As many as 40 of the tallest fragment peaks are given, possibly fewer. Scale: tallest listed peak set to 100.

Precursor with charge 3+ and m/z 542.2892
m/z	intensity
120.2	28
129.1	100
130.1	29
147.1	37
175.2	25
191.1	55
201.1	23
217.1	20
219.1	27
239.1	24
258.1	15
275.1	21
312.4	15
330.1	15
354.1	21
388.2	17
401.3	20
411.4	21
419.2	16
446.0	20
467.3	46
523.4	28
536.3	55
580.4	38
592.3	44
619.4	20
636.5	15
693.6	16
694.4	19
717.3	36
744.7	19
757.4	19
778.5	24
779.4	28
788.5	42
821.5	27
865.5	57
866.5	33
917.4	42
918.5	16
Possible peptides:
1) HTDILKEAEAELQK (99%)
PTMs: none; Formula: C70H117N19O25; Calculated monoisotopic mass: 1623.8468 Da; Precursor mass error: -0.6 ppm; Backbone bonds with an ion: 11 of 13; Neutral mass: 1623.846 Da; Stretches of unproven order: E9-E11
What each peak is: 147.1 y1+, 275.1 y2+, 388.2 y3+, 717.3 y6+, 788.5 y7+, 917.4 y8+, 523.4 y9++, 636.5 y11++, 744.7 y13++, 239.1 b2+, 120.2 b2++, 354.1 b3+, 467.3 b4+, 419.2 b7++, 619.4 b11++, 129.1 y1-H2O+, 258.1 y2-NH3+, 536.3 precursor-H2O+++, 918.5 y8+ iso1

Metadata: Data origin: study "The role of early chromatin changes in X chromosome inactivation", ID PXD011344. This one is from Mus musculus. Conditions of this sample: strain: TX1072 female embryonic stem cell line or derived clone; material: embryonic stem cell nuclear extract; extract: anti-FLAG immunoprecipitation, on-bead digest. Cleaved with trypsin. Spectra from Orbitrap Fusion, fragmentation method HCD. The fragment scans are low resolution (about ±0.5 m/z).